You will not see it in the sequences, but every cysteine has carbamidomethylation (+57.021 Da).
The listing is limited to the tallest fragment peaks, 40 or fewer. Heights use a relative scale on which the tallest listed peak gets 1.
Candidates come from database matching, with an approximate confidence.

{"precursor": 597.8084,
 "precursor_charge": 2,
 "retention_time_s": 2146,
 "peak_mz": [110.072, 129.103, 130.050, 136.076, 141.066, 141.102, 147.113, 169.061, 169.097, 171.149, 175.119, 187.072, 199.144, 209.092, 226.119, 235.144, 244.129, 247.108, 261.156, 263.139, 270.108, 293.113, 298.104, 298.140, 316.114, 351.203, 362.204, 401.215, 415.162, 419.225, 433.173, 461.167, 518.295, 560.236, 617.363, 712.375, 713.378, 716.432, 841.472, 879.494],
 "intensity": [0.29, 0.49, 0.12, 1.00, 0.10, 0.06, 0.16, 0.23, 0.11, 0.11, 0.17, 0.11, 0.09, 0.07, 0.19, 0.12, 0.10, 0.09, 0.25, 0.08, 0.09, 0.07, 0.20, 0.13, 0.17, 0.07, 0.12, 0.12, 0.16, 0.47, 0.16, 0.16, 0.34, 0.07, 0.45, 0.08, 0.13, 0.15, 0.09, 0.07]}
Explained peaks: 147.113 -> y1; 261.156 -> y2; 362.204 -> y3; 419.225 -> y4; 518.295 -> y5; 617.363 -> y6; 716.432 -> y7; 879.494 -> y8; 187.072 -> b2; 316.114 -> b3; 129.103 -> y1-H2O; 244.129 -> y2-NH3; 401.215 -> y4-H2O; 169.061 -> b2-H2O; 298.104 -> b3-H2O; 461.167 -> b4-H2O; 560.236 -> b5-H2O; 171.149 -> internal-VV-CO; 199.144 -> internal-VV; 235.144 -> internal-YV-CO; 263.139 -> internal-YV; 293.113 -> internal-EY; 136.076 -> Imm-Y
Interpretation: EGEYVVVGTNK (confidence 99%)
Modifications: none | Theoretical neutral mass: 1193.5928 Da | Precursor error: +7.9 ppm | Intensity explained: 71% | Bond coverage: 9 of 10 | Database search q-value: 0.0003

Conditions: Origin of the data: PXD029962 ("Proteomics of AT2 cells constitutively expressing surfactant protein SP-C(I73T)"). The material is from Mus musculus. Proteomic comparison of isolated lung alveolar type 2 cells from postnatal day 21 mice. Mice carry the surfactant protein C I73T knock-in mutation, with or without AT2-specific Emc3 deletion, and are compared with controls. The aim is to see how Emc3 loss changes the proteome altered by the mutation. Conditions of this sample: strain: C57BL/6J; material: isolated lung alveolar type 2 cells; genotype: Sftpc I73T knock-in (I73T/CreERT). The digestion used trypsin. How were the spectra acquired? On Q Exactive HF, using HCD.